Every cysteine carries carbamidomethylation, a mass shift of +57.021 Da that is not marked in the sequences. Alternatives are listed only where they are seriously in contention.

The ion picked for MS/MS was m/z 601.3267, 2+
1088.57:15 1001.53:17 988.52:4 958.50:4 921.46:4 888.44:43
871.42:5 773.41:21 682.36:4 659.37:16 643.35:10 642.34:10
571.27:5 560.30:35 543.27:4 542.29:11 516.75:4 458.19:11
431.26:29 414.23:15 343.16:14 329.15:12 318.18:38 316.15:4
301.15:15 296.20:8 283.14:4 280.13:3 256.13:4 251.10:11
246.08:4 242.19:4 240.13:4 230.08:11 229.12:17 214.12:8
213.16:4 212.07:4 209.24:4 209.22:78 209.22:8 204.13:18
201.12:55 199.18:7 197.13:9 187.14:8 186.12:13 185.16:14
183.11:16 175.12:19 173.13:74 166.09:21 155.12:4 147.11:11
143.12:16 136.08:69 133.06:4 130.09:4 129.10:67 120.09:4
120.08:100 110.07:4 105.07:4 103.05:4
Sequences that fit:
  LSIDNVELNGK | very strong, 99%
Monoisotopic mass: 1200.6350 Da
Precursor mass error: +3.2 ppm
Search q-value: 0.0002
Precursor neutral mass: 1200.639 Da
Order taken from the database: none
Labelled peaks:
147.11	y_1
204.13	y_2
318.18	y_3
431.26	y_4
560.30	y_5
659.37	y_6
773.41	y_7
888.44	y_8
1001.53	y_9
1088.57	y_10
201.12	b_2
543.27	b_5
642.34	b_6
129.10	y_1-H2O
130.09	y_1-NH3
186.12	y_2-H2O
301.15	y_3-NH3
414.23	y_4-NH3
542.29	y_5-H2O
871.42	y_8-NH3
183.11	b_2-H2O
296.20	b_3-H2O
173.13	a_2
214.12	internal NV
229.12	internal ID
230.08	internal DN
316.15	internal SID
329.15	internal DNV
343.16	internal IDN
458.19	internal DNVE

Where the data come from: Derived from Macrostomum lignano. Sample conditions: strain: DV1; material: tail tissue; extract: deglycosylated. The protease used was trypsin. The instrument in this experiment was Q Exactive; ions were fragmented by HCD.